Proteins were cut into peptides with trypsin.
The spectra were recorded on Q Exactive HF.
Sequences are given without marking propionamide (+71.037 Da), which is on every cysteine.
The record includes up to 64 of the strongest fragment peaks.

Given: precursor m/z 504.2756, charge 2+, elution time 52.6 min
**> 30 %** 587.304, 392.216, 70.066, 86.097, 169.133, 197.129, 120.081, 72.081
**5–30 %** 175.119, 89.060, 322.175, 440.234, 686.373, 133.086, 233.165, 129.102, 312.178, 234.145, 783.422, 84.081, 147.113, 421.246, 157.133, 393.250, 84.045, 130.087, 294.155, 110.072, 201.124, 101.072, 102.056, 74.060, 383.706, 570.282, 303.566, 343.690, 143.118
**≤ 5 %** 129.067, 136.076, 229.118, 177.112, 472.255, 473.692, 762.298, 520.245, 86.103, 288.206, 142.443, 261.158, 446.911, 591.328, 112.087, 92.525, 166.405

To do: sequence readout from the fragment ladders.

Neutral precursor mass: 1006.537 Da, from m/z 504.2756 at charge 2+.

y-ion series, C-terminus onward, starting at 19.018 (water plus a proton):
y1 175.119: +156.101 = R
y2 312.178: +137.059 = H
y3 440.234: +128.056 = Q
y4 587.304: +147.070 = F
y5 686.373: +99.069 = V
y6 783.422: +97.049 = P
MH+ - last y ion: 224.12 = a gap (residues unknown)

Start at 1.007 (a proton) and follow the b series from the N-terminus:
b 322.175: +321.168 = a gap (residues unknown)
b 421.246: +99.071 = V

What the steps support is {224.12}PVFQHR; they leave the rest open.

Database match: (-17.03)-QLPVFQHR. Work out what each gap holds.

The gap of 224.12 is (-17.03)-QL, calculated 224.116.
Total: 1006.535 Da calculated, 1006.537 Da from the precursor.

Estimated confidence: 99%
Peak labels: y1 +R 175.119 | y2 +H 312.178 | y3 +Q 440.234 | y4 +F 587.304 | y4 2+ 294.155 | y5 +V 686.373 | y5 2+ 343.690 | y6 +P 783.422 | y6 2+ 392.216 | b3 +(-17.03)-QLP 322.175 | b4 +V 421.246 | y4-NH3 570.282 | y6-NH3 2+ 383.706 | a1 84.045 | a2 197.129 | a4 393.250 | internal PVFQ 472.255 | imm(P) 70.066 | imm(V) 72.081 | imm(L/I) 86.097 | imm(Q) 101.072 | imm(H) 110.072 | imm(R-NH3) 112.087 | imm(F) 120.081